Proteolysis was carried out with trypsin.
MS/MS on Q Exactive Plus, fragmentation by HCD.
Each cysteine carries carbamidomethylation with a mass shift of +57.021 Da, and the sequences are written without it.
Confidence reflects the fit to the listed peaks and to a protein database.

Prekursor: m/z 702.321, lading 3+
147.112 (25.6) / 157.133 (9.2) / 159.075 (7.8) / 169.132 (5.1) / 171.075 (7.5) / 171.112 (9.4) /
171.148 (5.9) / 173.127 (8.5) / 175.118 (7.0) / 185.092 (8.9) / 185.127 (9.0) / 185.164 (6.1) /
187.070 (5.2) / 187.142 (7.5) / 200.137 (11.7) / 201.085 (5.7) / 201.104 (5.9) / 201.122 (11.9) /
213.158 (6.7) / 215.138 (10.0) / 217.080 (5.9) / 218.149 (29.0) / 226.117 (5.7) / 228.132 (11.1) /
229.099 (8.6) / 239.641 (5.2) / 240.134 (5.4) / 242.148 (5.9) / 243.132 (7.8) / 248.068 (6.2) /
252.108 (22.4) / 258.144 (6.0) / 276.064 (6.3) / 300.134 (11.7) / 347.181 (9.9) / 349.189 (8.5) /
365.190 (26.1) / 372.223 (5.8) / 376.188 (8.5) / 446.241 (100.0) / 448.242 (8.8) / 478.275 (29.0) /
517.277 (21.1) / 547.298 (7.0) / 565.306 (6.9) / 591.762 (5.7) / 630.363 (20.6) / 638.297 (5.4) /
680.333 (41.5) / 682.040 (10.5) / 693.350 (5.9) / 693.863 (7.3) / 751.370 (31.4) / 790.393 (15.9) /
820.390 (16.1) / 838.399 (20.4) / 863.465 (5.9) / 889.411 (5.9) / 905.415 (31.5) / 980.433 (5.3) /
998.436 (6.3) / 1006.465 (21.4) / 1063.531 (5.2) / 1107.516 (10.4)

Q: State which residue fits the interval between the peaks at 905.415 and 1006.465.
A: Observed 101.050, residue mass 101.048, matched to threonine (T).

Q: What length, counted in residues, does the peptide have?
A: A total of 19 residues.

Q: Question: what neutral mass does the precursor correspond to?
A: Computed: 2103.941 Da. Method: (m/z − 1.00728) × 3.

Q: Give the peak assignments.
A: y1 = 147.112 | y2 = 218.149 | y3 = 349.189 | y4 = 446.241 | y5 = 517.277 | y6 = 630.363 | y7 = 790.393 | y8 = 905.415 | y9 = 1006.465 | y10 = 1107.516 | b2 = 252.108 | b3 = 365.190 | b4 = 478.275 | b4^2 = 239.641 | b5 = 565.306 | b6 = 680.333 | b7 = 751.370 | b7^2 = 376.188 | b8 = 838.399 | b9 = 998.436 | y2-H2O = 200.137 | y2-NH3 = 201.122 | b3-H2O = 347.181 | b5-H2O = 547.298 | b8-H2O = 820.390 | b11-H2O^2 = 591.762 | internal LA-CO = 157.133 | internal AS = 159.075 | internal LA = 185.127 | internal N(+0.98)A = 187.070 | internal PM-CO = 201.104 | internal TN(+0.98) = 217.080 | internal NI = 228.132 | internal PM = 229.099 | internal SC = 248.068 | internal N(+0.98)C = 276.064 | internal APM = 300.134

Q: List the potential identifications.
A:
- HNIISN(+0.98)ASCTTN(+0.98)CLAPMAK [99%]

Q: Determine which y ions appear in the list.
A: y1, y2, y3, y4, y5, y6, y7, y8, y9 and y10.